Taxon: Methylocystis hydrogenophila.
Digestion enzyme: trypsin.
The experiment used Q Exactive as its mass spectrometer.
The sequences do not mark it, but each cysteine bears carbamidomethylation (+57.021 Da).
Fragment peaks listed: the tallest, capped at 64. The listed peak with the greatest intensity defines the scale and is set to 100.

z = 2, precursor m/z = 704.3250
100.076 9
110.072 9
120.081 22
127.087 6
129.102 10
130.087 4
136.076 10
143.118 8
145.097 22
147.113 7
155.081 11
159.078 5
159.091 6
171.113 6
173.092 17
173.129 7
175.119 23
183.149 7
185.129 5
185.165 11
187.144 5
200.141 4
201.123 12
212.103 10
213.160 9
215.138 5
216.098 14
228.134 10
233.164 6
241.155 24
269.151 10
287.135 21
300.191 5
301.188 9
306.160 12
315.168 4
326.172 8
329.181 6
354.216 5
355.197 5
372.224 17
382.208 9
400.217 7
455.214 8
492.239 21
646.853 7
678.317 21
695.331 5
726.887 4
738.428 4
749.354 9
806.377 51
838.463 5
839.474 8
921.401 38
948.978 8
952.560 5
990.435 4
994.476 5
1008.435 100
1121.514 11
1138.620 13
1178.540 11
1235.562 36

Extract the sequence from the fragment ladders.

Since the precursor at m/z 704.3250 has charge 2+, its neutral mass is 1406.635 Da.

y series read C-terminus first; origin at water plus a proton (19.018):
y1 175.119: +156.101 = R
y2 306.160: +131.041 = M
y3 492.239: +186.079 = W
y4 678.317: +186.078 = W
y5 749.354: +71.037 = A
y6 806.377: +57.023 = G
y7 921.401: +115.024 = D
y8 1008.435: +87.034 = S
y9 1121.514: +113.079 = L/I
y10 1178.540: +57.026 = G
y11 1235.562: +57.022 = G
Gap between the last y ion and the whole peptide (MH+): 172.08 = a gap consistent with A + T

Starting from a proton (1.007), the b series reads from the N-terminus:
b2 173.092: +172.085 = a gap consistent with A + T
b? 287.135: +114.043 = possibly N, or G + G
b? 400.217: +113.082 = L/I

So far the sequence reads [172.085 Da]GGLSDGAWWMR, with masses in place of the unread parts. Read L as L or I.

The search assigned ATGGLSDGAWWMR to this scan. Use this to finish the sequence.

- AT: calculated 172.085, observed 172.085
Its calculated mass is 1406.640 Da, and the precursor gives 1406.635.

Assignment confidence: secure, 99%
Peak labels: 143.118 is internal GL-CO, 145.097 is a2, 155.081 is b2-H2O, 159.078 is internal TG, 159.091 is imm W, 171.113 is internal GL, 173.092 is b2, 173.129 is internal LS-CO, 175.119 is y1, 201.123 is internal LS, 212.103 is b3-H2O, 216.098 is internal TGG, 228.134 is internal GGL, 287.135 is b4, 306.160 is y2, 315.168 is internal GGLS, 329.181 is internal TGGL, 372.224 is a5, 382.208 is b5-H2O, 400.217 is b5, 492.239 is y3, 678.317 is y4, 749.354 is y5, 806.377 is y6, 921.401 is y7, 1008.435 is y8, 1121.514 is y9, 1178.540 is y10, 1235.562 is y11